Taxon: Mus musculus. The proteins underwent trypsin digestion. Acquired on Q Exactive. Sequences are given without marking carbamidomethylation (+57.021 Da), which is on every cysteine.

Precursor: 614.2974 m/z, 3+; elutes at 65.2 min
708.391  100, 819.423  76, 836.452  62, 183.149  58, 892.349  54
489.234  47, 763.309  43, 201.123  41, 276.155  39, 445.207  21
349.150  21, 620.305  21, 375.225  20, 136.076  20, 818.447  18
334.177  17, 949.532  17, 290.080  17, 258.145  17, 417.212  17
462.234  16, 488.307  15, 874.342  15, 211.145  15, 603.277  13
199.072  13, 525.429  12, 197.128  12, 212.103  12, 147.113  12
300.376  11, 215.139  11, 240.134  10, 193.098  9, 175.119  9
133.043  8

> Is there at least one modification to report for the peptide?
The answer is no.

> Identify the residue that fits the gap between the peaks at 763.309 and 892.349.
The two peaks differ by 129.040; this matches glutamate (E), residue mass 129.043.

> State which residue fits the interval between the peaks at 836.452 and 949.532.
They sit 113.080 apart, and that matches leucine or isoleucine (L/I) (residue mass 113.084).

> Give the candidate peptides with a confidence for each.
PIYDGGCEIQGYIVEK 99%

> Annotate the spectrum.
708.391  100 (y6), 819.423  76 (y7-NH3), 836.452  62 (y7), 183.149  58 (a2), 892.349  54 (b8)
489.234  47 (b4), 763.309  43 (b7), 201.123  41 (none), 276.155  39 (y2), 445.207  21 (none)
349.150  21 (internal QGY), 620.305  21 (none), 375.225  20 (y3), 136.076  20 (Y immonium), 818.447  18 (y7-H2O)
334.177  17 (internal GYI), 949.532  17 (y8), 290.080  17 (internal CE), 258.145  17 (y2-H2O), 417.212  17 (none)
462.234  16 (internal IQGY), 488.307  15 (y4), 874.342  15 (b8-H2O), 211.145  15 (b2), 603.277  13 (b6)
199.072  13 (none), 525.429  12 (none), 197.128  12 (none), 212.103  12 (none), 147.113  12 (y1)
300.376  11 (none), 215.139  11 (none), 240.134  10 (none), 193.098  9 (none), 175.119  9 (none)
133.043  8 (C(cam) immonium)

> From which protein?
Titin (Ttn, A2ASS6), residues 24650 to 24665; number of other genes with the same peptide: 1.